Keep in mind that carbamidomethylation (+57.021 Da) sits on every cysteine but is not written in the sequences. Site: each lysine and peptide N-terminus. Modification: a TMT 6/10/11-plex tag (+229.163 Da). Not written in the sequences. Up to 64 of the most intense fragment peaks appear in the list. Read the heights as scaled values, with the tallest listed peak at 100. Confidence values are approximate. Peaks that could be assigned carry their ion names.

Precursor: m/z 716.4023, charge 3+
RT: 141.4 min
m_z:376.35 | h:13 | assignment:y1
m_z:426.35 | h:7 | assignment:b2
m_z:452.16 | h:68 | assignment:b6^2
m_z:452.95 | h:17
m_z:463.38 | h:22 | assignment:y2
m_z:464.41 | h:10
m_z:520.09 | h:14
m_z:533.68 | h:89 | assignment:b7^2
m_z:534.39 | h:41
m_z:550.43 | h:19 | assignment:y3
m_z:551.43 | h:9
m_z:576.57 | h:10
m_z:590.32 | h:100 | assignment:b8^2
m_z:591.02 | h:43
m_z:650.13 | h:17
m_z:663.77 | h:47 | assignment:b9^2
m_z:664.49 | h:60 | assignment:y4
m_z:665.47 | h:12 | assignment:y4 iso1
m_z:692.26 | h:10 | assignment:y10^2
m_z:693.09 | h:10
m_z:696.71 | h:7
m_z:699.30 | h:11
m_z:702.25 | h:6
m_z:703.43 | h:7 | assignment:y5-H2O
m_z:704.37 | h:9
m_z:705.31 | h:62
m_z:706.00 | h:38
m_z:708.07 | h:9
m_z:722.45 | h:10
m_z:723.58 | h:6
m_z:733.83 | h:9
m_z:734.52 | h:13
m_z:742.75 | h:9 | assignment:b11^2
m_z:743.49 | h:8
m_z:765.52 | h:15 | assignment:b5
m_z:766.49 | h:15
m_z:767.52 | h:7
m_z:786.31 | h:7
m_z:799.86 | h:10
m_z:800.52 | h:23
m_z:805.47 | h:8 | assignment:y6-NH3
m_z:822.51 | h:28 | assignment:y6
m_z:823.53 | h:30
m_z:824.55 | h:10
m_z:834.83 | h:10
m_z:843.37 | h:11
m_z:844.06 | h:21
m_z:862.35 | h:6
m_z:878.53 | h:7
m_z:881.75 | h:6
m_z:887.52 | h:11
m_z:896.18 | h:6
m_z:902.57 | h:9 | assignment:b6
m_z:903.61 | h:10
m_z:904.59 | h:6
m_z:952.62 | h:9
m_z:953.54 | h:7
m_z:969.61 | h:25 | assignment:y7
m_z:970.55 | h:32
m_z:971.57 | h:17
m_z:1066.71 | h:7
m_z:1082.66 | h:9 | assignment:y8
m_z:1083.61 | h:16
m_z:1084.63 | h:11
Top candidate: PVPLEHYLFTGNSSK
Probability: 0.99
Modifications: only the fixed ones | Precursor error: +1.0 ppm | Intensity explained: 46% | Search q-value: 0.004 | Taxon: Homo sapiens | Neutral mass: 2146.185 Da | Order not shown by the fragments: P1-V2, P3-E5, T10-G11

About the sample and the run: The sample originates from Homo sapiens. The sample: run type: fraction series; strain: Jurkat; material: cells; health: T-cell acute lymphoblastic leukemia cell line; time: 4 hours; tmt channels: vehicle (DMSO) x3, ALV1 1 µM, ALV2 1 µM; fraction: 24. The sample was digested using trypsin. How were the spectra acquired? On Orbitrap Fusion Lumos, using CID. Fragment m/z values are accurate only to about 0.5.